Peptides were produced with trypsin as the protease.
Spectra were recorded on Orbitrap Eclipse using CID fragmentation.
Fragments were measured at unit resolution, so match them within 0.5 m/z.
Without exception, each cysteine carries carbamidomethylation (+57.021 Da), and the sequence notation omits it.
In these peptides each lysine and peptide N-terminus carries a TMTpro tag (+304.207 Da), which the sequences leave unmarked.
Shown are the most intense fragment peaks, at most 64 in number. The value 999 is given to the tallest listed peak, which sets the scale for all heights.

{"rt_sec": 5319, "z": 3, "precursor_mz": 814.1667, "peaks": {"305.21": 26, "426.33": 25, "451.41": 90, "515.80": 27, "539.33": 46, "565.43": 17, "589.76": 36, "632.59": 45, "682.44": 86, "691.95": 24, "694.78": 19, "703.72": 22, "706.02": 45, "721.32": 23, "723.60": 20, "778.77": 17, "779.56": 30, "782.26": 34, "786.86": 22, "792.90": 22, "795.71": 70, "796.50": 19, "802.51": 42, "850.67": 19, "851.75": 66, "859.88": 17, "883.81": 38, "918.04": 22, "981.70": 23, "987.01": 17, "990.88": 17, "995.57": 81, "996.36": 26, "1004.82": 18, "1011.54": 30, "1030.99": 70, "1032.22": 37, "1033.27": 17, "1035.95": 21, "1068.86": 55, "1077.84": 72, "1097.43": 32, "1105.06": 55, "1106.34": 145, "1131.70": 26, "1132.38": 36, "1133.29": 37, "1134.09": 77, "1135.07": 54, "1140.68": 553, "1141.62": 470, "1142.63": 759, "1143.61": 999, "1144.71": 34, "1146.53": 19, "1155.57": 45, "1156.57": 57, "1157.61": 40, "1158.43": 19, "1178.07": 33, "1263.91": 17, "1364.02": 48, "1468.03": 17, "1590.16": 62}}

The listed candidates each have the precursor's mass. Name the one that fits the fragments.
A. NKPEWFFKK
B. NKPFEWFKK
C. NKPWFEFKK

NKPEWFFKK (A). Ion types: b and y; matched: 20 for A, 12 for B and 13 for C.

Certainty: 99%
Fragment annotation:
451.41 → y1
682.44 → y5++
995.57 → b8++
1077.84 → b4
1030.99 → y3
795.71 → y7++
851.75 → b2
1590.16 → y7
1364.02 → y5
706.02 → b6++
632.59 → b5++
883.81 → y2
589.76 → y4++
1178.07 → y4
779.56 → b7++
1263.91 → b5